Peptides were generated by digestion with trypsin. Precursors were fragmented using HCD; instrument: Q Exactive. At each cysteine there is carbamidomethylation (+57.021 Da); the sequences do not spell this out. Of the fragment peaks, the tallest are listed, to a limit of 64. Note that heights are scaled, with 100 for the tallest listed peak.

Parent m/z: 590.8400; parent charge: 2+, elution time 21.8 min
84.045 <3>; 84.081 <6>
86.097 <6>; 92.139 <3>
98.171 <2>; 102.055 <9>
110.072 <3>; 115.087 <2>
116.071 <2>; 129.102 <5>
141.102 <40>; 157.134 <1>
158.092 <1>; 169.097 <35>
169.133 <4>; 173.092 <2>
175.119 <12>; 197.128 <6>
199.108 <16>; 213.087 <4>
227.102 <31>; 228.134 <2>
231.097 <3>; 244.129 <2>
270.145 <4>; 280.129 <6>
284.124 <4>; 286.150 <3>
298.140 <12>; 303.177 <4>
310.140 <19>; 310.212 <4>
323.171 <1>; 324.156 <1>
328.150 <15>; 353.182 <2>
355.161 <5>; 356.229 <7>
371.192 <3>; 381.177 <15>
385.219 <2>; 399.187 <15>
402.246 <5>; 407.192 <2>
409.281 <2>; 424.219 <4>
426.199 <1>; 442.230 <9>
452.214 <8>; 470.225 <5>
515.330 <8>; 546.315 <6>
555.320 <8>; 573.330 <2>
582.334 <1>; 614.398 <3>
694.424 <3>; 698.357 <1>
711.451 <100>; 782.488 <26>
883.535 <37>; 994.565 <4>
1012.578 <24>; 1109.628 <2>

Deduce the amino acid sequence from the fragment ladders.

Neutral mass 1179.665 Da (precursor m/z 590.8400, 2+).

y ladder from the C-terminus, baseline water + proton = 19.018:
y1 175.119: +156.101 = R
y2 303.177: +128.058 = Q
y3 402.246: +99.069 = V
y4 515.330: +113.084 = L/I
y5 614.398: +99.068 = V
y6 711.451: +97.053 = P
y7 782.488: +71.037 = A
y8 883.535: +101.047 = T
y9 1012.578: +129.043 = E
y10 1109.628: +97.050 = P
Interval from the last y ion to the full peptide (MH+): 71.04 = A

With a proton (1.007) as the starting point, the b ladder from the N-terminus reads:
b2 169.097: +168.090 = a gap consistent with A + P
b3 298.140: +129.043 = E
b4 399.187: +101.047 = T
b5 470.225: +71.038 = A

The matching peptide is APETAPVIVQR; 1179.661 Da is its calculated mass. The ladders do not distinguish L from I.

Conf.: 99%
Interpreted peaks:
y6 711.451
a2 141.102
y8 883.535
b2 169.097
int PE 227.102
y7 782.488
y9 1012.578
int PET-H2O 310.140
int PE-CO 199.108
int PET 328.150
b4 399.187
b4-H2O 381.177
b3 298.140
y1 175.119
a5 442.230
immonium E 102.055
b5-H2O 452.214
y10^2 555.320
y4 515.330
y6^2 356.229
int PV 197.128
b3-H2O 280.129
immonium L/I 86.097
y10-H2O^2 546.315
y3 402.246
b5 470.225
y9-H2O 994.565
y2 303.177
int PVI 310.212
int ET-H2O 213.087
a3 270.145
int PV-CO 169.133
y5 614.398
a4 371.192
int ET 231.097
y6-NH3 694.424
immonium E-H2O 84.045
y2-NH3 286.150
y10 1109.628
y3-NH3 385.219
int TA 173.092
int PVIV 409.281
int VQ 228.134
y1-NH3 158.092